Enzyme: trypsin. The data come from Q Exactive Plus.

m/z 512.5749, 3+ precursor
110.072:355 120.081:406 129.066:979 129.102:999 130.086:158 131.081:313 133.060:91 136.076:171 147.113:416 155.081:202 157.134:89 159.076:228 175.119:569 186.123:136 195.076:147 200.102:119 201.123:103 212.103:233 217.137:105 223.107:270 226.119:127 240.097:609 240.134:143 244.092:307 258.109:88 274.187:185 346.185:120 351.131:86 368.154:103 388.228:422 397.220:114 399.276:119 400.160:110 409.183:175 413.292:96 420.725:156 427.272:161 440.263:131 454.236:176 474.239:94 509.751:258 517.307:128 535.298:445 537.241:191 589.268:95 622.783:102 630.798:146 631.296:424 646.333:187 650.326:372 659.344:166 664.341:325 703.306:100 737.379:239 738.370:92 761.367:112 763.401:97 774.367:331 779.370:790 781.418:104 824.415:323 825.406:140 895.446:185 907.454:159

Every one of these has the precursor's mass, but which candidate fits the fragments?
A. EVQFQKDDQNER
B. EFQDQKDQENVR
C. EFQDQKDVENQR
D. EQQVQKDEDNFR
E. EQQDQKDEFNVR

Candidate E. Looking at matched b and y ions, we get 1 for A, 3 for B, 1 for C, 2 for D and 9 for E.

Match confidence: 99%
Annotation: immonium F 120.08, y1 175.12, b2-18 240.10, b2 258.11, y2 274.19, b3-18 368.15, y3 388.23, y7(2+) 454.24, y8-17(2+) 509.75, y4 535.30, y10-18(2+) 630.80, y10-17(2+) 631.30, y5-18 646.33, y5 664.34, y6 779.37, y7 907.45